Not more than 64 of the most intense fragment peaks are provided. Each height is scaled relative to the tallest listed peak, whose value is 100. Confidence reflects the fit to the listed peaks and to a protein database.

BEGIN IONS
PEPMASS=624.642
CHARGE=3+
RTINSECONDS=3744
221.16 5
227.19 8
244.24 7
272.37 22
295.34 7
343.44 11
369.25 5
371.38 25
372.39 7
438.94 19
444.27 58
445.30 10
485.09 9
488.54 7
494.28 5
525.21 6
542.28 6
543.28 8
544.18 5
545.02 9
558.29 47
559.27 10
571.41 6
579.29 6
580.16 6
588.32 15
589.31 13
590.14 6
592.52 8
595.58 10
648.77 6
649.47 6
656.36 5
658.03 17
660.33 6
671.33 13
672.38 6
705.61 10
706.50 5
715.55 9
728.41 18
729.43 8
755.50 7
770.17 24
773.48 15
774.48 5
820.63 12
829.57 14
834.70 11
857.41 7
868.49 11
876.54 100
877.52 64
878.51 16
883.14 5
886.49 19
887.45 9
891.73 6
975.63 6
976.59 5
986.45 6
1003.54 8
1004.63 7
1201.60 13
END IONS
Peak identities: 444.27 is y4, 558.29 is y5 +N, 671.33 is y6 +L, 728.41 is y7 +G, 857.41 is y8 +E, 986.45 is y9 +E, 829.57 is y15 2+, 660.33 is b6, 773.48 is b7 +L, 886.49 is b8 +I, 1201.60 is b11 +EEG, 658.03 is b12 2+ +L, 820.63 is y15-H2O 2+, 755.50 is b7-H2O, 868.49 is b8-H2O, 592.52 is b11-H2O 2+, 244.24 is a3, 445.30 is y4 M+1, 559.27 is y5 M+1, 672.38 is y6 M+1, 729.43 is y7 M+1, 774.48 is b7 M+1, 887.45 is b8 M+1
Peptide call: TLGSDWLIEEGLNPGDR
Reliability: very high
Modified residues: none
Elemental formula: C81H126N22O29
Bonds covered: 9 of 16
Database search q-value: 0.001
Source protein: Probable efflux pump periplasmic linker TtgA (ttgA, Q88N30)
Order not fixed by the main ion series: T1-L2, G3-W6, P14-R17

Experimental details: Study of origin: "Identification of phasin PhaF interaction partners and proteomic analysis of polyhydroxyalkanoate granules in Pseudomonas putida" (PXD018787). The sample was sourced from Pseudomonas putida KT2440. Sample details: strain: KT2440; material: PHA granules; medium: M63 nitrogen-limited minimal medium with 15 mM sodium octanoate; time: 24 hours; extract: sucrose gradient granule isolation. The sample was digested using trypsin. Spectra from LTQ Orbitrap Velos, fragmentation method CID. Expect fragment mass errors of up to 0.5 m/z.